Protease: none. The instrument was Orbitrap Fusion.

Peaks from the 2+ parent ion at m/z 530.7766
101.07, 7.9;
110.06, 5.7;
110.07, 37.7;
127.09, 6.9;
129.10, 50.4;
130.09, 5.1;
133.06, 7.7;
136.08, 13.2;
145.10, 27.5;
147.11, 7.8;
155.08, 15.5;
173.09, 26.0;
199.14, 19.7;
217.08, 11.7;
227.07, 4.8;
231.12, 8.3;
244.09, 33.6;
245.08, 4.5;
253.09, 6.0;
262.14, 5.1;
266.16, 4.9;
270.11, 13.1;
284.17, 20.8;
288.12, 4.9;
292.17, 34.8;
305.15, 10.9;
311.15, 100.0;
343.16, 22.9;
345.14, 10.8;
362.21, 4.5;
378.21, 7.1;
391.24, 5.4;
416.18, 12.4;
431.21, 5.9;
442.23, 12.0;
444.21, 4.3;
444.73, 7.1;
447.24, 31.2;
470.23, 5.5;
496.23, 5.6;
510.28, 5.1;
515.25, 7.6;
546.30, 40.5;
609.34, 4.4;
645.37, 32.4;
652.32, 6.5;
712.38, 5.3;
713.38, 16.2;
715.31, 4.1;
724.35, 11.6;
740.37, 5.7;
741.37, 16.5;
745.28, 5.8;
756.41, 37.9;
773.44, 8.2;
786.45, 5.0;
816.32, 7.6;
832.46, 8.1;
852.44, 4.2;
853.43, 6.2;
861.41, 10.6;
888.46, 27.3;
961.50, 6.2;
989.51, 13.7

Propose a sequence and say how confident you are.
#1 ATDQVVYKH, 0.99

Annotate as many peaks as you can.
ion	m/z
y2	284.17
y3	447.24
y4	546.30
y5	645.37
y6	773.44
y7	888.46
y7++	444.73
y8	989.51
b2	173.09
b3	288.12
b4	416.18
b5	515.25
y2-H2O	266.16
y6-NH3	756.41
b2-H2O	155.08
b3-H2O	270.11
a2	145.10
internal-VV	199.14
internal-TD	217.08
internal-DQ	244.09
internal-YK	292.17
internal-DQV	343.16
internal-TDQ	345.14
internal-VVY	362.21
internal-VYK	391.24
internal-DQVV	442.23
internal-TDQV	444.21
imm Q	101.07
imm H	110.07
imm Y	136.08

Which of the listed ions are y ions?
y2, y3, y4, y5, y6, y7 and y8.

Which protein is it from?
Zinc finger homeobox protein 4 (ZFHX4, Q86UP3), residues 2310 to 2318.

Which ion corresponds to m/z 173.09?
m/z 173.09 represents b2, namely the first 2 residues (AT), charge 1+.

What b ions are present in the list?
b2, b3, b4 and b5.